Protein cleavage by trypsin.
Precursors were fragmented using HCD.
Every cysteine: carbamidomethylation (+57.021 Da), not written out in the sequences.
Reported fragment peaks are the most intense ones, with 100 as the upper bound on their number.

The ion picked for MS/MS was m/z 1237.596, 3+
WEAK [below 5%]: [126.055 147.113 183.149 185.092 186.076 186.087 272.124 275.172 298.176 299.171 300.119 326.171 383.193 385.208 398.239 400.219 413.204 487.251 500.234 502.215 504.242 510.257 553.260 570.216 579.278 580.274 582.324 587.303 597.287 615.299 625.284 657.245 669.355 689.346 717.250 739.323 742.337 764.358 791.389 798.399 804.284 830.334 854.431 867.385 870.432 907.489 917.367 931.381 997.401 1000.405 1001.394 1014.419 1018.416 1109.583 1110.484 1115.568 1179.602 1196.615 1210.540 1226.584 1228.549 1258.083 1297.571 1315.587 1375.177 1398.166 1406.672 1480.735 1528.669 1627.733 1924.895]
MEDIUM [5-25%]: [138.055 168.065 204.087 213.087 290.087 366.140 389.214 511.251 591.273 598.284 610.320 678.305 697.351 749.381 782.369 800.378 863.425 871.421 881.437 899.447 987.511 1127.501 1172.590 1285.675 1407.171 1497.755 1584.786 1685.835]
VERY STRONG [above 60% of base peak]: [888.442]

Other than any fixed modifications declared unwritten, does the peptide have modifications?
Yes, specifically oxidation on M18.

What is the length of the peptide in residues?
Its length is 35 residues.

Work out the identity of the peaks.
147.113 y1+; 275.172 y2+; 389.214 y3+; 504.242 y4+; 591.273 y5+; 678.305 y6+; 791.389 y7+; 888.442 y8+; 987.511 y9+; 1115.568 y10+; 1172.590 y11+; 1285.675 y12+; 1497.755 y14+; 749.381 y14++; 1584.786 y15+; 1685.835 y16+; 1258.083 y23++; 1406.672 y26++; 502.215 b5+; 615.299 b6+; 800.378 b8+; 899.447 b9+; 1109.583 b11+; 1196.615 b12+; 870.432 y8-H2O+; 871.421 y8-NH3+; 1480.735 y14-NH3+; 1398.166 y26-NH3++; 185.092 b2-H2O+; 272.124 b3-H2O+; 597.287 b6-H2O+; 782.369 b8-H2O+; 881.437 b9-H2O+; 587.303 a6+; 186.087 int GQ; 213.087 int PD; 298.176 int PLS; 299.171 int LGQ; 300.119 int SPD; 326.171 int PDL; 383.193 int PDLG; 385.208 int PLSS; 398.239 int LGQV; 413.204 int SPDL; 500.234 int PLSSD; 510.257 int PLSPD; 511.251 int PDLGQ; 570.216 int PDDNQ; 610.320 int PDLGQV; 625.284 int PLSPDD; 717.250 int PDDNQM[Oxidation]; 1407.171 y26++ isotope

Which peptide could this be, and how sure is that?
TTSPDLGQVPLSPDDNQM[Oxidation]ITSPDLGQVPLSSDNQK
Confidence: 0.99

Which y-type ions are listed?
y1, y2, y3, y4, y5, y6, y7, y8, y9, y10, y11, y12, y14, y15, y16, y23 and y26.

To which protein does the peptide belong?
Coagulation factor V (F5, O88783), residues 1265 to 1299.

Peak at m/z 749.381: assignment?
m/z 749.381 is identified as y14++, representing the last 14 residues (PDLGQVPLSSDNQK), charge 2+.